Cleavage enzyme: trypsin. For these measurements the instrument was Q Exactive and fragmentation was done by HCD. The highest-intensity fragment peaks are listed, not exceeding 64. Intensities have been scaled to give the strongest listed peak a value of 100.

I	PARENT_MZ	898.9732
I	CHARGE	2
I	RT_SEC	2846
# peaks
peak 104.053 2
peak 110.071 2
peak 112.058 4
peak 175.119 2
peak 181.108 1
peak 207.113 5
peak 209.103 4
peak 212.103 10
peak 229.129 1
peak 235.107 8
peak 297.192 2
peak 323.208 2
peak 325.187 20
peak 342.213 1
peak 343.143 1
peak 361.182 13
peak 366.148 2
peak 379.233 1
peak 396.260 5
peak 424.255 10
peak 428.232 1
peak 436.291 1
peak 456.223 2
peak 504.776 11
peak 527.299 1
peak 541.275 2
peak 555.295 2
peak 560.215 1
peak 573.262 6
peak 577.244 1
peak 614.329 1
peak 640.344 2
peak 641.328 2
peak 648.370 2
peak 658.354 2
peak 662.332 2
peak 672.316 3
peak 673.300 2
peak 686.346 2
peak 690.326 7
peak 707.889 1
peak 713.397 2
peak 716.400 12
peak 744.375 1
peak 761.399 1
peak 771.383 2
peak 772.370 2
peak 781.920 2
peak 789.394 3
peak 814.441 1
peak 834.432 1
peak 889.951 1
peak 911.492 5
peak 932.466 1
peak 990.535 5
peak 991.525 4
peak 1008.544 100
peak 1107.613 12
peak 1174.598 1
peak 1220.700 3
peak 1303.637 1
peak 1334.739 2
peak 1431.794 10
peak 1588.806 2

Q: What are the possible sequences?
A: SFMPNLVPPKIPDGER - 99%

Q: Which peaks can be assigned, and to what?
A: {"104.05": "imm M", "175.12": "y1", "207.11": "a2", "212.10": "int PN", "235.11": "b2", "323.21": "int PPK", "325.19": "int PNL", "343.14": "int MPN", "361.18": "y3", "366.15": "b3", "424.26": "int PNLV", "436.29": "int PPKI", "504.78": "y9^2", "560.22": "b5-17", "573.26": "y5", "577.24": "b5", "648.37": "int PPKIPD", "662.33": "a6", "672.32": "b6-18", "673.30": "b6-17", "686.35": "y6", "690.33": "b6", "707.89": "y13-17^2", "716.40": "y13^2", "761.40": "a7", "771.38": "b7-18", "772.37": "b7-17", "781.92": "y14^2", "789.39": "b7", "814.44": "y7", "911.49": "y8", "990.54": "y9-18", "991.53": "y9-17", "1008.54": "y9", "1107.61": "y10", "1220.70": "y11", "1334.74": "y12", "1431.79": "y13"}

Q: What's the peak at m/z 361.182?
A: Peak at m/z 361.182, assigned y3: the last 3 residues (GER), charge 1+.

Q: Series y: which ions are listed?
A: y1, y3, y5, y6, y7, y8, y9, y10, y11, y12, y13 and y14.

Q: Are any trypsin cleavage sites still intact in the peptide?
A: 1: after K10.

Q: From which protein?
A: Troponin T, cardiac muscle (TNNT2, P45379), residues 79 to 94.